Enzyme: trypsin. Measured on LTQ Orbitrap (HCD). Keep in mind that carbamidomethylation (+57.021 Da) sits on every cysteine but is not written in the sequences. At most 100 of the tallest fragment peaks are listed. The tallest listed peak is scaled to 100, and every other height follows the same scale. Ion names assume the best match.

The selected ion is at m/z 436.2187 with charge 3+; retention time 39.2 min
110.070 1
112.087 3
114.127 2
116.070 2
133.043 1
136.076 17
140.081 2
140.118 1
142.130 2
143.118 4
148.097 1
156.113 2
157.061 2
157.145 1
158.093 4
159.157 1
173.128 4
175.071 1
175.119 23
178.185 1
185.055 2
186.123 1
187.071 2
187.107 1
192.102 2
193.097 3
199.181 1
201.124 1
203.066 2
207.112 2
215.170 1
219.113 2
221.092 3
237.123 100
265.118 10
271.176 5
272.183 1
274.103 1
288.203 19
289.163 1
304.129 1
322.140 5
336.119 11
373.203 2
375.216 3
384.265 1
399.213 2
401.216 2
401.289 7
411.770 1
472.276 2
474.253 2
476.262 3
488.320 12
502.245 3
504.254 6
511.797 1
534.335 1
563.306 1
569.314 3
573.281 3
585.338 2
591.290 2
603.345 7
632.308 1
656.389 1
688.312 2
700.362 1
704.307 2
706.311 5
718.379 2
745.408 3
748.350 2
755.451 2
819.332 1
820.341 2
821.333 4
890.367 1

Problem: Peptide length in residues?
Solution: It contains 11 residues.

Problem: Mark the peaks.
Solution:
175.12	y(1) +R
288.20	y(2) +L
401.29	y(3) +I
488.32	y(4) +S
603.35	y(5) +D
718.38	y(6) +D
373.20	b(3) +[+28.0313]-RMG
187.11	b(3)++
502.25	b(4) +E
704.31	b(6) +SD
819.33	b(7) +D
158.09	y(1)-NH3
271.18	y(2)-NH3
384.27	y(3)-NH3
585.34	y(5)-H2O
700.36	y(6)-H2O
157.15	a(1)
474.25	a(4)
274.10	int GES
112.09	Imm-R-NH3

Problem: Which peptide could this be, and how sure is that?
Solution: [+28.0313]-RMGESDDSILR - strong, 90%